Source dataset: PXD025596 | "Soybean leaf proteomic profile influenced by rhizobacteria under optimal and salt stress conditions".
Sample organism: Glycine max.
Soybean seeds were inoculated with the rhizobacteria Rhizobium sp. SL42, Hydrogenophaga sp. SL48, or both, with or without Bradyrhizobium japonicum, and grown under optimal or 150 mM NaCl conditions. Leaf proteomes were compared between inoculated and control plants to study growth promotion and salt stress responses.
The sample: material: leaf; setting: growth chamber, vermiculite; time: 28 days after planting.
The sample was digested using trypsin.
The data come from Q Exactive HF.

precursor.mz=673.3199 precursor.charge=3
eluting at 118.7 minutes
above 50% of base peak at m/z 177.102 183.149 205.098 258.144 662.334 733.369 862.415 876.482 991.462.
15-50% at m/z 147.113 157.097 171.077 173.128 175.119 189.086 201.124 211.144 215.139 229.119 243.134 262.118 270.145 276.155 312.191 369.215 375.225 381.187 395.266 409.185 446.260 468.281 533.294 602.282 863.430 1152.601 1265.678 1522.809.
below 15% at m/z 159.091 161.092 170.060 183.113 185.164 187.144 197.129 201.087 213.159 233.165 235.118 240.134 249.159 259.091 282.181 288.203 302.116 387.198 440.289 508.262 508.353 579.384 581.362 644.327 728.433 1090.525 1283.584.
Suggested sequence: GFGFVTMSTVEEAESAVEK [0.99]
PTMs: none; Elemental formula: C88H136N20O32S; Monoisotopic mass: 2016.9350 Da; Bond coverage: 14 of 18; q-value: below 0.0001; Protein's organism: Glycine max; Order not shown by the fragments: G1-F2, T6-T9
Ions assigned:
- y1, 147.113
- y2, 276.155
- y3, 375.225
- y4, 446.260
- y5, 533.294
- y6, 662.334
- y7, 733.369
- y8, 862.415
- y9, 991.462
- y10, 1090.525
- b2, 205.098
- b3, 262.118
- b4, 409.185
- b5, 508.262
- y2-18, 258.144
- y6-18, 644.327
- a2, 177.102
- int. ST-28, 161.092
- int. ST-18, 171.077
- int. VT-28, 173.128
- int. VT-18, 183.113
- int. ST, 189.086
- int. EA, 201.087
- int. VT, 201.124
- int. VE, 229.119
- int. EE, 259.091